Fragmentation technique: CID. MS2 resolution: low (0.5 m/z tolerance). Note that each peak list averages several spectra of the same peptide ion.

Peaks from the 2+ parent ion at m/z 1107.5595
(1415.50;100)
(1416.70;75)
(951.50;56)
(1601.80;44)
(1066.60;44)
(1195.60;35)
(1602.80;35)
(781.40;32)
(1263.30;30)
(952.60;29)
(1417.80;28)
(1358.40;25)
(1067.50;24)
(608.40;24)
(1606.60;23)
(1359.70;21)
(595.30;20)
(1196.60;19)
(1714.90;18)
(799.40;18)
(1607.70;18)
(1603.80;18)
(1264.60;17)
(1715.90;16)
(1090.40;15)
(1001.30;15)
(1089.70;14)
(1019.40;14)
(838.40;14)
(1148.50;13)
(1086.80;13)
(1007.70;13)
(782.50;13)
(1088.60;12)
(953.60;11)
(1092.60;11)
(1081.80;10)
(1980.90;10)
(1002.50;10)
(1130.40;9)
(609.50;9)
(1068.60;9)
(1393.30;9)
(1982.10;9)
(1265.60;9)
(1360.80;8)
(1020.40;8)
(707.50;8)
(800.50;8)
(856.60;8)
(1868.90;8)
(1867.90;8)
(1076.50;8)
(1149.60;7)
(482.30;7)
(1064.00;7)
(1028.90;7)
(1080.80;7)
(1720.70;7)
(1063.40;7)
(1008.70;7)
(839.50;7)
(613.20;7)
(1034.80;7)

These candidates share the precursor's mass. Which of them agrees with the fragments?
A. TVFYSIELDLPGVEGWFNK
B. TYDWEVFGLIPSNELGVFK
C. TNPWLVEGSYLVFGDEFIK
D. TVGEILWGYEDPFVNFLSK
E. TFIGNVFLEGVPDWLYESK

It's D: TVGEILWGYEDPFVNFLSK.

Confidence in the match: 99%
Peak annotations:
mz,ion
1415.50,y12
1416.70,y12 13C
951.50,y8
1601.80,y13
1066.60,y9
1195.60,y10
1602.80,y13 13C
781.40,b7-H2O
952.60,y8 13C
1358.40,y11
1067.50,y9 13C
608.40,y5
1606.60,b14
595.30,b6-H2O
1196.60,y10 13C
1714.90,y14
799.40,b7
1607.70,b14 13C
1715.90,y14 13C
1019.40,b9
838.40,b8-H2O
1148.50,b10
1007.70,y17^2+
782.50,b7-H2O 13C
1980.90,b17
1130.40,b10-H2O
609.50,y5 13C
1982.10,b17 13C
1020.40,b9 13C
707.50,y6
800.50,b7 13C
856.60,b8
1868.90,b16 13C
1867.90,b16
1149.60,b10 13C
482.30,b5-H2O
1720.70,b15
839.50,b8-H2O 13C
613.20,b6